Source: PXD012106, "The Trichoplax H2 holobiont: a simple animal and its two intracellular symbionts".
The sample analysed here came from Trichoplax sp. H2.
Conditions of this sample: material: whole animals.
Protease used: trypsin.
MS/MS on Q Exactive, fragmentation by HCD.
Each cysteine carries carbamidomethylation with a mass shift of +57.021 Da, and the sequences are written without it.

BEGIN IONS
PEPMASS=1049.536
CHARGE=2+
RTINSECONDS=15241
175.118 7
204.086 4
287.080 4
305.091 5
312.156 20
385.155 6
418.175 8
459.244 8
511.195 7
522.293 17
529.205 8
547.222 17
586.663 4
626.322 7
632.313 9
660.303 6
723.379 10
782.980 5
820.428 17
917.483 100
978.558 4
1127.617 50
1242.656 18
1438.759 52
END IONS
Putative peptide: EICSGLPVDPLPPPPPQER
ID confidence: 99%
Modifications: only the fixed ones; Chemical formula: C93H148N24O29S; Calculated mass: 2097.0565 Da; Intensity explained: 90%; Backbone bonds with an ion: 9 of 18; Precursor neutral mass: 2097.057 Da
Fragment annotation: 175.12 (y1), 626.32 (y5), 723.38 (y6), 820.43 (y7), 917.48 (y8), 1127.62 (y10), 1242.66 (y11), 1438.76 (y13), 547.22 (b5), 660.30 (b6), 385.16 (b3-H2O), 529.21 (b5-H2O), 287.08 (CSG-H2O internal), 305.09 (CSG internal), 312.16 (PVD internal), 418.18 (ICSG internal), 522.29 (PVDPL internal)